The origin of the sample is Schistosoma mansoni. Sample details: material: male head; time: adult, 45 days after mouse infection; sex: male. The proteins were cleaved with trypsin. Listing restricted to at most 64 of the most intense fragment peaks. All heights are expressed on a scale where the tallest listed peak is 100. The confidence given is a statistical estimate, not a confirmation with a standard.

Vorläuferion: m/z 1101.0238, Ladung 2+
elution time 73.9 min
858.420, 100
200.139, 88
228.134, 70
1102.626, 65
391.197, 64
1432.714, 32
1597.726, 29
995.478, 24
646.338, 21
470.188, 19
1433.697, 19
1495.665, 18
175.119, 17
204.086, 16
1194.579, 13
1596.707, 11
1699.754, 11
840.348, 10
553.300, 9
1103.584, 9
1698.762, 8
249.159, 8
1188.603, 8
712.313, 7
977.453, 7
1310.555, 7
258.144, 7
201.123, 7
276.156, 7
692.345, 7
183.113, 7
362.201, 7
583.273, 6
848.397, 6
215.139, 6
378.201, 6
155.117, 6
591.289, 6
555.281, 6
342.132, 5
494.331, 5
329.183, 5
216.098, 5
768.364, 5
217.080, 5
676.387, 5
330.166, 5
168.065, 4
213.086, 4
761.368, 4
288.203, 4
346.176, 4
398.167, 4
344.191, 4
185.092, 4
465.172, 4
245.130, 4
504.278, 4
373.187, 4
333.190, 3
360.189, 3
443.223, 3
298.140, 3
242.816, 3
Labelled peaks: {"858.42": "y7", "200.14": "a2", "228.13": "b2", "391.20": "b3", "995.48": "y8", "646.34": "y5", "470.19": "int. PDEQ", "1495.67": "y13", "1194.58": "y10", "1596.71": "y14", "712.31": "int. PDEQIE", "258.14": "y2-18", "276.16": "y2", "583.27": "int. PDEQI", "215.14": "int. LT", "378.20": "int. YLT", "213.09": "int. PD", "761.37": "y6", "185.09": "int. PD-28", "504.28": "b4", "373.19": "b3-18", "360.19": "int. YLT-18"}
Proposed peptide: NIYLTTGEDAQHPDEQIEK 99%
Modified residues: none; Elemental formula: C94H145N25O36; Monoisotopic mass: 2200.0284 Da; Mass error: +2.1 ppm; Explained intensity: 56%; Cleavages seen: 11 of 18; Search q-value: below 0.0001; Protein match: MIT domain-containing protein (A0A3Q0KEX9); Measured neutral mass: 2200.033 Da